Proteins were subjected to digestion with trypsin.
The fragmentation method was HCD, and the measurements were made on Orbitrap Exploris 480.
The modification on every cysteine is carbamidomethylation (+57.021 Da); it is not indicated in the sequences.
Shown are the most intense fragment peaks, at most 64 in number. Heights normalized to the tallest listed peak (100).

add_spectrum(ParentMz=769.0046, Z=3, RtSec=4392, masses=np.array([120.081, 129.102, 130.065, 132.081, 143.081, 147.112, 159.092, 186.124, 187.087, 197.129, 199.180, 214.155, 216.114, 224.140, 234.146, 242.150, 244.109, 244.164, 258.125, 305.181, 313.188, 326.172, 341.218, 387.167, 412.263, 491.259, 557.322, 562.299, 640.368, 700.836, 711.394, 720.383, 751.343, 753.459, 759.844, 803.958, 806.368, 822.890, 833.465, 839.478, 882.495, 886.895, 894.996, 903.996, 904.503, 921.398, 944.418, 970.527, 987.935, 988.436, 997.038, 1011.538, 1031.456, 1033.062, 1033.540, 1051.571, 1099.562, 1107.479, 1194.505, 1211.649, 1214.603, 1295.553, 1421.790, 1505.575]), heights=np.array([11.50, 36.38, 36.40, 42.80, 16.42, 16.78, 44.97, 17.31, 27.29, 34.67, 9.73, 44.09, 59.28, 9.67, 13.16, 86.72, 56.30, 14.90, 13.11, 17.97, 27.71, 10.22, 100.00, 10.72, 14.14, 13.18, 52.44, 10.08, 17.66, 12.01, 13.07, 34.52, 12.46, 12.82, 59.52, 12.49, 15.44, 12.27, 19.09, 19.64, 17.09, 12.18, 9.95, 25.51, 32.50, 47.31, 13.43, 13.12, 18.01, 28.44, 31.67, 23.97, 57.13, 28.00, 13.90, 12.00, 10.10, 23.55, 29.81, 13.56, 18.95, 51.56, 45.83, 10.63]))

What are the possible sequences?
GWSSDENEWDEHLYPVWR
How sure: very high, 99%

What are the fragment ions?
a(2): 216.11
y(16)^2: 1031.46
b(2): 244.11
y(4): 557.32
imm W: 159.09
y(5): 720.38
y(15)^2 M+1: 988.44
y(6): 833.47
y(9): 1214.60
y(15)^2: 987.94
y(14)^2: 944.42
y(7): 970.53
y(13)^2: 886.90
y(10)^2: 700.84
y(8): 1099.56
Probably mixed in: AAVAWEAGKPLSIEEIEVAPPK, charge 3, m/z 769.09; its peaks: b(2) 143.08, y(1) 147.11, b(3) 242.15, y(2) 244.16, b(4) 313.19, y(3) 341.22, y(6) 640.37, y(8) 882.50, y(9) 1011.54, y(11) 1211.65, y(13) 1421.79